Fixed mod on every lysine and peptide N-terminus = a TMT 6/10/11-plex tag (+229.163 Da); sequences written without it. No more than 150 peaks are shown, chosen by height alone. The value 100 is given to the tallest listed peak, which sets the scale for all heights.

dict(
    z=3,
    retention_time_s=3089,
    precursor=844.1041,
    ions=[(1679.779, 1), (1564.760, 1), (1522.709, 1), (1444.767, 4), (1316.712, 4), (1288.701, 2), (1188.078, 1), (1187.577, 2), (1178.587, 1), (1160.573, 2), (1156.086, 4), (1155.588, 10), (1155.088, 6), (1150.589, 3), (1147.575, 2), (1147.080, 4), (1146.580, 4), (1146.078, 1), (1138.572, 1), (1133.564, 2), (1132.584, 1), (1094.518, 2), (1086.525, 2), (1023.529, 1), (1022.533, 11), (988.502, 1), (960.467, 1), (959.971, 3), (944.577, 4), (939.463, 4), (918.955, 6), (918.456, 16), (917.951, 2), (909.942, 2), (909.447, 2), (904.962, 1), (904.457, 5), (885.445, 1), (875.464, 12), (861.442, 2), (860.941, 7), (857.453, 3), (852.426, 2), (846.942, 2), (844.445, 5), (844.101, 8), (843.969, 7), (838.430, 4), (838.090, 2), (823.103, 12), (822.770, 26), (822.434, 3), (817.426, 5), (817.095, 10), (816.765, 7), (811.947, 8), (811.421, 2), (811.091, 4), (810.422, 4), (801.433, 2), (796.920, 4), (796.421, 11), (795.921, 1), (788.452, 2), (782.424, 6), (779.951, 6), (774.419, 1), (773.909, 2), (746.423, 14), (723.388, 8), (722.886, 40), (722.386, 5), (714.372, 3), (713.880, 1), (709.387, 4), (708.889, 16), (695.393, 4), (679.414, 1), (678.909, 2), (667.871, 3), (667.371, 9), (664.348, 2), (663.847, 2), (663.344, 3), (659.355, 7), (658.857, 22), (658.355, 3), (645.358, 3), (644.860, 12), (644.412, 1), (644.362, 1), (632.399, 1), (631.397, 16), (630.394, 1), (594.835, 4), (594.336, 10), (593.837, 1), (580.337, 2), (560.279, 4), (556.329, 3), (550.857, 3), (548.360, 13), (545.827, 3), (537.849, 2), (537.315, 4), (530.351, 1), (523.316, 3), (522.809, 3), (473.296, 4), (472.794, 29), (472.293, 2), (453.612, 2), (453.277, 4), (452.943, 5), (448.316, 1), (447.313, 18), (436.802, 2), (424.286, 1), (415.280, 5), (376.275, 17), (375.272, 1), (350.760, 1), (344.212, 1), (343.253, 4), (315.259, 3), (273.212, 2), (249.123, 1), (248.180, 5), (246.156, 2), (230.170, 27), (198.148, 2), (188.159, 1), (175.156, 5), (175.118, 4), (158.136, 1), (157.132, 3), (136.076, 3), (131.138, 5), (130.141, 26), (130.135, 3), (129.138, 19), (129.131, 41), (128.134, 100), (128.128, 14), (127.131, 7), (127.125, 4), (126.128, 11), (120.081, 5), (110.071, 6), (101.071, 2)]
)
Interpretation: IKEDENEQFEDM[Oxidation]TAK
Estimated confidence: 0.99
Modifications: oxidation on M12
Formula: C100[13C]12H179N22[15N]3O38S
Monoisotopic mass: 2529.2877 Da
Bond coverage: 14 of 14
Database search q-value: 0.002
Protein's organism: Plasmodium falciparum
Neutral mass: 2529.290 Da
Residues the ladder does not order: none
Peaks accounted for: 376.275 = y(1); 447.313 = y(2); 548.360 = y(3); 695.393 = y(4); 810.422 = y(5); 939.463 = y(6); 1086.525 = y(7); 1094.518 = y(14)^2; 343.253 = b(1); 350.760 = b(2)^2; 415.280 = b(3)^2; 944.577 = b(4); 472.794 = b(4)^2; 537.315 = b(5)^2; 594.336 = b(6)^2; 1316.712 = b(7); 658.857 = b(7)^2; 1444.767 = b(8); 722.886 = b(8)^2; 796.421 = b(9)^2; 860.941 = b(10)^2; 918.456 = b(11)^2; 530.351 = y(3)-H2O; 631.397 = y(4)-CH4SO; 746.423 = y(5)-CH4SO; 875.464 = y(6)-CH4SO; 1022.533 = y(7)-CH4SO; 1150.589 = y(8)-CH4SO; 713.880 = b(8)-H2O^2; 714.372 = b(8)-NH3^2; 852.426 = b(10)-NH3^2; 909.447 = b(11)-H2O^2; 315.259 = a(1); 822.770 = precursor-CH4SO^3; 838.090 = precursor-H2O^3; 838.430 = precursor-NH3^3; 844.101 = precursor^3; 101.071 = Imm-Q; 120.081 = Imm-F; 230.170 = intact tag; 126.128 = reporter; 127.125 = reporter; 127.131 = reporter; 128.128 = reporter; 128.134 = reporter; 129.131 = reporter; 129.138 = reporter; 130.135 = reporter; 130.141 = reporter; 131.138 = reporter; 448.316 = y(2) iso1; 473.296 = b(4)^2 iso1; 594.835 = b(6)^2 iso1; 632.399 = y(4)-CH4SO iso1; 659.355 = b(7)^2 iso1; 723.388 = b(8)^2 iso1; 796.920 = b(9)^2 iso1; 811.421 = y(5) iso1; 823.103 = precursor-CH4SO^3 iso1; 861.442 = b(10)^2 iso1; 909.942 = b(11)-H2O^2 iso1; 918.955 = b(11)^2 iso1; 1023.529 = y(7)-CH4SO iso1

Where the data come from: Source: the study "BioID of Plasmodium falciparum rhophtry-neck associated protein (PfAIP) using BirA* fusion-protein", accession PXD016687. The sample was taken from Plasmodium falciparum. The sample was digested using trypsin.